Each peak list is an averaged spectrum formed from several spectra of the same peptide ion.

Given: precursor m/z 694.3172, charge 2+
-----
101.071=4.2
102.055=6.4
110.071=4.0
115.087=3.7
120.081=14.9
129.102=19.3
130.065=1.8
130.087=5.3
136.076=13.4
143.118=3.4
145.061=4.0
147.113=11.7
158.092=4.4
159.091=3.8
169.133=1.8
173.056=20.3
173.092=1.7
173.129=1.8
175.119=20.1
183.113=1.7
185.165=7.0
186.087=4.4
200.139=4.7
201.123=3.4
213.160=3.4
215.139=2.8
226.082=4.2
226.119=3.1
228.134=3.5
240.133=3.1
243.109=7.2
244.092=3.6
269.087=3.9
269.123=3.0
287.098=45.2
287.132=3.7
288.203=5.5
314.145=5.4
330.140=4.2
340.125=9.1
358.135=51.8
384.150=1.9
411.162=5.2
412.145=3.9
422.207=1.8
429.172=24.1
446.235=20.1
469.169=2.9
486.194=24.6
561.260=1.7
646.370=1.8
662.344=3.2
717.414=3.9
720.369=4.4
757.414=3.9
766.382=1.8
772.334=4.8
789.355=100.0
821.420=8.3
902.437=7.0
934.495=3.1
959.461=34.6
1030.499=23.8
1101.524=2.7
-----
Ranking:
* (carb)-ENAAGIPMDAAER: confident, 99%
Modified residues: carbamylation on the N-terminus
Elemental formula: C55H90N18O22S
Monoisotopic mass: 1386.6198 Da
Share of listed intensity explained: 70%
Protein: Mannose-6-phosphate isomerase (manA, P00946)
Organism: Escherichia coli
Fragment annotation: [(175.119, "y1"), (446.235, "y4"), (561.260, "y5"), (789.355, "y7"), (902.437, "y8"), (959.461, "y9"), (1030.499, "y10"), (173.056, "b1"), (287.098, "b2"), (358.135, "b3"), (429.172, "b4"), (486.194, "b5"), (158.092, "y1-NH3"), (287.132, "y2-NH3"), (772.334, "y7-NH3"), (269.087, "b2-H2O"), (340.125, "b3-H2O"), (411.162, "b4-H2O"), (412.145, "b4-NH3"), (469.169, "b5-NH3"), (145.061, "a1"), (330.140, "a3"), (186.087, "internal-NA"), (314.145, "internal-NAAG"), (102.055, "immonium E")]

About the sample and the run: Biological source: Escherichia coli. How were the ions fragmented? By HCD.